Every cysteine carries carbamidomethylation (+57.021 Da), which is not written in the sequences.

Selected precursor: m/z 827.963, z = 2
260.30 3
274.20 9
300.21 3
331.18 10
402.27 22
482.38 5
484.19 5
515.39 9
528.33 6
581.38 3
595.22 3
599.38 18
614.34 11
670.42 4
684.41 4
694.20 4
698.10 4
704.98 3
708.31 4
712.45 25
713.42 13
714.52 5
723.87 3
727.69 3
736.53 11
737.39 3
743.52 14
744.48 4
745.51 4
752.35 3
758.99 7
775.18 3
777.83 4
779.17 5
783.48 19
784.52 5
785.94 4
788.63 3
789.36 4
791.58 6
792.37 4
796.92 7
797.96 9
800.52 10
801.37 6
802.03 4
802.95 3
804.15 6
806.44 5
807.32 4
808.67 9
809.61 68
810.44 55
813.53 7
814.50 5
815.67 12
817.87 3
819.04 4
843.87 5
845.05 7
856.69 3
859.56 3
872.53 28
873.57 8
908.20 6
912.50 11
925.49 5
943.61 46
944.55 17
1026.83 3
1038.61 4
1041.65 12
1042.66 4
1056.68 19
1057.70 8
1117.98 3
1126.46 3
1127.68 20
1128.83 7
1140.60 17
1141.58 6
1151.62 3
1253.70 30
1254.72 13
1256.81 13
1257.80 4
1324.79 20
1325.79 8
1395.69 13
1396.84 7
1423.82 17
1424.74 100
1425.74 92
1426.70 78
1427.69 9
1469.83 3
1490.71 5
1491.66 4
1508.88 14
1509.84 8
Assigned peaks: y2 (260.30) | b3 (300.21) | y3 (331.18) | y4 (402.27) | y5 (515.39) | b5 (528.33) | b6-H2O (581.38) | b6 (599.38) | y6 (614.34) | a7 (684.41) | b7 (712.45) | b7+i (713.42) | y7 (743.52) | y7+i (744.48) | b8 (783.48) | b8+i (784.52) | parent-H2O^2 (819.04) | y8 (872.53) | y8+i (873.57) | b9 (912.50) | y9-H2O (925.49) | y9 (943.61) | y9+i (944.55) | y10-H2O (1038.61) | b10 (1041.65) | b10+i (1042.66) | y10 (1056.68) | y10+i (1057.70) | y11 (1127.68) | y11+i (1128.83) | b11 (1140.60) | b11+i (1141.58) | b12 (1253.70) | b12+i (1254.72) | y12 (1256.81) | y12+i (1257.80) | b13 (1324.79) | b13+i (1325.79) | b14 (1395.69) | b14+i (1396.84) | b15 (1508.88) | b15+i (1509.84)
Best hit: ALDVEALAEEVLAALK, 99%
Mods: none
Chemical formula: C74H127N17O25
Calculated mass: 1653.9189 Da
Matched intensity: 43%
Bond coverage: 13 of 15
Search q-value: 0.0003
Protein match: Selenoprotein H (CHLRE_02g120301v5, A0A2K3E3M3)

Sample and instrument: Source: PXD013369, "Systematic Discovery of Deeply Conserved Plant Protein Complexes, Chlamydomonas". Sample source (organism): Chlamydomonas reinhardtii. Sample details: run type: fraction series; strain: UTEX 2337 (cell wall-less); material: whole cells; extract: nuclear extract (CelLytic PN kit); method: size exclusion fractionation (BioSep-SEC-s4000), Orbitrap Fusion; fraction: 34. Proteolysis was carried out with trypsin. Fragments were measured at unit resolution, so match them within 0.5 m/z.